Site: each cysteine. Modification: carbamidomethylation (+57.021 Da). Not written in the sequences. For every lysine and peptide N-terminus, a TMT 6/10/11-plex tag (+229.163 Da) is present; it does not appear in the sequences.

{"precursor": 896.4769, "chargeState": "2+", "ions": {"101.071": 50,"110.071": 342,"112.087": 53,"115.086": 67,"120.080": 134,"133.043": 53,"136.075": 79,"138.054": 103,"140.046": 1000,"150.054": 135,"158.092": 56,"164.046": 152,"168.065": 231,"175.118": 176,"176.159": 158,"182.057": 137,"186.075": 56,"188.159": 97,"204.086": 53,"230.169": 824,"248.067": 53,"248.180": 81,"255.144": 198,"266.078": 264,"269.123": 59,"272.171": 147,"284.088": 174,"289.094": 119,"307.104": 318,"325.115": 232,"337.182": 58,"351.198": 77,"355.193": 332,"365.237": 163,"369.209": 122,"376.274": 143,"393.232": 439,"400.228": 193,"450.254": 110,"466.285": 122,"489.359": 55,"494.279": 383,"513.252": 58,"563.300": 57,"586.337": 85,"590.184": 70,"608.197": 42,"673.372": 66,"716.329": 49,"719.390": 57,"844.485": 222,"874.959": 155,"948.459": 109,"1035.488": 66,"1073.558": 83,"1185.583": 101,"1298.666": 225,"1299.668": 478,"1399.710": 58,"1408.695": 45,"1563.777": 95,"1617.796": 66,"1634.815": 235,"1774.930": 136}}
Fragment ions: y1+ (175.12), y2+ (272.17), y8+ (844.49), y11+ (1073.56), y13+ (1298.67), y14+ (1399.71), b1+ (393.23), b2+ (494.28), b4+ (719.39), b7+ (948.46), b8+ (1035.49), y1-NH3+ (158.09), y2-NH3+ (255.14), a1+ (365.24), a2+ (466.29), int. ASLP (369.21), immonium Q (101.07), immonium R-NH3 (112.09), immonium Y (136.08), intact tag (230.17)
Candidate: YTPQGGN[Deamidated]SITASLPR
Assignment confidence: very strong, 98%
Modifications: deamidation on N7; Chemical formula: C75[13C]4H127N20[15N]O26; Mass error: +1.5 ppm; Intensity explained: 35%; Backbone bonds with an ion: 7 of 14; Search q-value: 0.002; Source protein: von Willebrand factor A domain-containing protein 5A (NEMVEDRAFT_v1g92763, A7RTF3); Measured neutral mass: 1790.939 Da; Stretches of unproven order: P3-Q4, G5-N7, I9-L13

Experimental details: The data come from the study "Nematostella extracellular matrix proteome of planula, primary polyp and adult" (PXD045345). This sample is of Nematostella vectensis origin. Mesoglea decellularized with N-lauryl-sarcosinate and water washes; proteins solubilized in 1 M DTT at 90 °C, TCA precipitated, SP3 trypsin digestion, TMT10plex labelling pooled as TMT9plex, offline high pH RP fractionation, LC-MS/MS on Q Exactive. The sample: material: decellularized mesoglea (extracellular matrix). The proteins underwent trypsin digestion. Spectra were acquired on Q Exactive.